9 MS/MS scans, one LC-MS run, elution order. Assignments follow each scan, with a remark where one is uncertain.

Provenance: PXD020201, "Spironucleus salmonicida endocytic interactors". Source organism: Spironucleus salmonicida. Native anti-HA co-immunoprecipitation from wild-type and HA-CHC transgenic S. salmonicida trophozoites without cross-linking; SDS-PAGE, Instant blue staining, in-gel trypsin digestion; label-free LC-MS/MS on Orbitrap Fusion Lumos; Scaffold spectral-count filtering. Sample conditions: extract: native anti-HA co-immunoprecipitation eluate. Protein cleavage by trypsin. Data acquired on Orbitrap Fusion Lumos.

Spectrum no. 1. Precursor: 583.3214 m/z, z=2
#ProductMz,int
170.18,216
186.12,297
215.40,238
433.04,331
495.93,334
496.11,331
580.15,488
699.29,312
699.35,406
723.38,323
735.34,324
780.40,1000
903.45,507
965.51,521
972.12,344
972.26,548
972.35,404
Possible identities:
1) SIGKGSYAQVR (confidence 85%)
2) something else (confidence 15%)
Calculated mass: 1164.6251 Da
Bonds covered: 3 of 10
Source protein: Kinase, CAMKK (SS50377_12438, V6LS16)
Taxon: Spironucleus salmonicida
Assigned peaks: y6 at 723.38; y7 at 780.40; y9 at 965.51

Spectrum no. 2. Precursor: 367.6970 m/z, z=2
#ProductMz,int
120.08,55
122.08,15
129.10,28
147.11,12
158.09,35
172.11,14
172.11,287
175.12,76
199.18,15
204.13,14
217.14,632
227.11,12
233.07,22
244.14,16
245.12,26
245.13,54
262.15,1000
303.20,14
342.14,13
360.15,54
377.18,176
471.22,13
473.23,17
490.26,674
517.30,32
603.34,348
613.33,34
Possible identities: none found

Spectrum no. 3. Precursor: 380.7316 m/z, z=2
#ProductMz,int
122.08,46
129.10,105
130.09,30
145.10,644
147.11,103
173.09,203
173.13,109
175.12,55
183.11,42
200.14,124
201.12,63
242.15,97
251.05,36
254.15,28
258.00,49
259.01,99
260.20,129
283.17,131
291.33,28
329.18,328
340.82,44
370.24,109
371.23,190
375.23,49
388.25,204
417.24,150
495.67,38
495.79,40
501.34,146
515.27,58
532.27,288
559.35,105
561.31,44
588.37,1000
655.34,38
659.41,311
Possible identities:
1) TASIQLK (confidence 98%)
Calculated mass: 759.4491 Da
Bonds covered: 6 of 6
Source protein: RAD50 DNA repair protein RAD50 (SS50377_13834, V6LPS4)
Taxon: Spironucleus salmonicida
Assigned peaks: y1-H2O at 129.10; y1-NH3 at 130.09; a2 at 145.10; y1 at 147.11; b2 at 173.09; int. SI-CO at 173.13; int. SI-H2O at 183.11; int. SI at 201.12; int. IQ at 242.15; y2 at 260.20; int. SIQ at 329.18; y3-H2O at 370.24; y3-NH3 at 371.23; y3 at 388.25; y4 at 501.34; y5 at 588.37; y6 at 659.41

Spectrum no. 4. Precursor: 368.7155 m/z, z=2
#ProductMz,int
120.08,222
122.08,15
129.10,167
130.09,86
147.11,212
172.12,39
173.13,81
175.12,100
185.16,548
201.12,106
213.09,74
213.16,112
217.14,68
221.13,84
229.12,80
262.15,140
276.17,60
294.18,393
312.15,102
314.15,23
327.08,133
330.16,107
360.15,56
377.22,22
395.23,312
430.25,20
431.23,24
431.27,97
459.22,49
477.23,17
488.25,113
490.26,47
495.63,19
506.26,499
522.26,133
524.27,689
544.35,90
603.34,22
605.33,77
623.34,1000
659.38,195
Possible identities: unassigned

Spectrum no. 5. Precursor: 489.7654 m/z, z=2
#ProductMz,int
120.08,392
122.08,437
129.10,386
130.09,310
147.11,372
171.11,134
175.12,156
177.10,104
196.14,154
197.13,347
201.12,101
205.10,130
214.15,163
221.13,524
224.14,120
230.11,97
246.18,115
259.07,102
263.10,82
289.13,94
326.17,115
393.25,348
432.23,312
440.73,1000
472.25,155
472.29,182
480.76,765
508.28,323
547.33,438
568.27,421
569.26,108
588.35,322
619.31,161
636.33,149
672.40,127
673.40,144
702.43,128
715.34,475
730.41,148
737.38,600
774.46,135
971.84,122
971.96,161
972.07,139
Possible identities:
1) QLTQDFVK (confidence 99%)
Calculated mass: 977.5182 Da
Bonds covered: 6 of 7
Source protein: Mitotic control protein dis3 (SS50377_14044, V6LYZ5)
Taxon: Spironucleus salmonicida
Assigned peaks: imm(F) at 120.08; y1-H2O at 129.10; y1-NH3 at 130.09; y1 at 147.11; a2 at 214.15; b2-H2O at 224.14; int. TQ at 230.11; y2 at 246.18; int. DF at 263.10; b3-NH3 at 326.17; y3 at 393.25; precursor-H2O^2+ at 480.76; y4 at 508.28; b5-H2O at 568.27; b5-NH3 at 569.26; y5-NH3 at 619.31; y5 at 636.33; b6-H2O at 715.34; y6 at 737.38

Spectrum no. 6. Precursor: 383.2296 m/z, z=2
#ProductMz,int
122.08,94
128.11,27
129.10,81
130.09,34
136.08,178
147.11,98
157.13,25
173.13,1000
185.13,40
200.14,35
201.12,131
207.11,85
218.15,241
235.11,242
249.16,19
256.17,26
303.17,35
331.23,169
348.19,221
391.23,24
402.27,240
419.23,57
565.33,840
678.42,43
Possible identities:
1) SLYALAK (confidence 98%)
Calculated mass: 764.4432 Da
Bonds covered: 6 of 6
Source protein: Beta adaptin (SS50377_16525, V6LGQ5)
Taxon: Spironucleus salmonicida
Assigned peaks: y1-H2O at 129.10; y1-NH3 at 130.09; imm(Y) at 136.08; y1 at 147.11; int. AL-CO at 157.13; a2 at 173.13; int. AL at 185.13; y2-H2O at 200.14; b2 at 201.12; int. YA-CO at 207.11; y2 at 218.15; int. YA at 235.11; int. ALA at 256.17; y3 at 331.23; int. LYA at 348.19; y4 at 402.27; int. YALA at 419.23; y5 at 565.33; y6 at 678.42

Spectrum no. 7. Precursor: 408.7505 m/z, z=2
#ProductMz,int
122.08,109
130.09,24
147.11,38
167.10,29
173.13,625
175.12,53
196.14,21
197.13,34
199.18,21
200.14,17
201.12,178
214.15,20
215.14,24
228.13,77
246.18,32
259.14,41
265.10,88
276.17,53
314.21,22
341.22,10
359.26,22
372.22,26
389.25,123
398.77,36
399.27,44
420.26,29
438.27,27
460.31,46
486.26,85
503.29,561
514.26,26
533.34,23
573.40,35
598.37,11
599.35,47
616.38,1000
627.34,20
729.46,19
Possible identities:
1) SLLNLTR (confidence 95%)
Calculated mass: 815.4865 Da
Bonds covered: 6 of 6
Source protein: Sec7 family protein (SS50377_11081, V6M5Y1)
Taxon: Spironucleus salmonicida
Assigned peaks: a2 at 173.13; y1 at 175.12; int. LT-H2O at 197.13; int. LN-CO at 200.14; b2 at 201.12; int. LT at 215.14; int. LN at 228.13; y2-NH3 at 259.14; y2 at 276.17; b3 at 314.21; int. LLN at 341.22; y3-NH3 at 372.22; y3 at 389.25; y4-NH3 at 486.26; y4 at 503.29; y5-H2O at 598.37; y5-NH3 at 599.35; y5 at 616.38; y6 at 729.46

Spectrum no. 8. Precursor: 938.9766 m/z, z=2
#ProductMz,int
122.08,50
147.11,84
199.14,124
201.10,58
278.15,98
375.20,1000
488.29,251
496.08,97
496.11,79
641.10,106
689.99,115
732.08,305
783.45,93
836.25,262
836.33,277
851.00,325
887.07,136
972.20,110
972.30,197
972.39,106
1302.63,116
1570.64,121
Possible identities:
1) VVFTQDQSQDLQIPMK (confidence 90%)
Calculated mass: 1875.9400 Da
Bonds covered: 6 of 15
Source protein: Clathrin heavy chain (SS50377_14164, V6LQ88)
Taxon: Spironucleus salmonicida
Assigned peaks: y1 at 147.11; b2 at 199.14; y2 at 278.15; y3 at 375.20; y4 at 488.29; y11 at 1302.63

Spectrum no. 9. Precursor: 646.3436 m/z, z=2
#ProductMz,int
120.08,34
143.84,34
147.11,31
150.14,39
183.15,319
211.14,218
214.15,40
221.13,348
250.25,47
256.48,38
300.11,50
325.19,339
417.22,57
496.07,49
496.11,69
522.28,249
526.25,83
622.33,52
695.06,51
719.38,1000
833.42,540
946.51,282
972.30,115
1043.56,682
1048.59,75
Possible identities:
1) TFPLNPSVFNR (confidence 95%)
Calculated mass: 1290.6721 Da
Bonds covered: 5 of 10
Source protein: WD40 repeat protein (SS50377_12331, V6LV98)
Taxon: Spironucleus salmonicida
Assigned peaks: imm(F) at 120.08; int. PL-CO at 183.15; int. PL at 211.14; a2 at 221.13; int. PLN at 325.19; y7^2+ at 417.22; y9^2+ at 522.28; y5 at 622.33; y6 at 719.38; y7 at 833.42; y8 at 946.51; y9 at 1043.56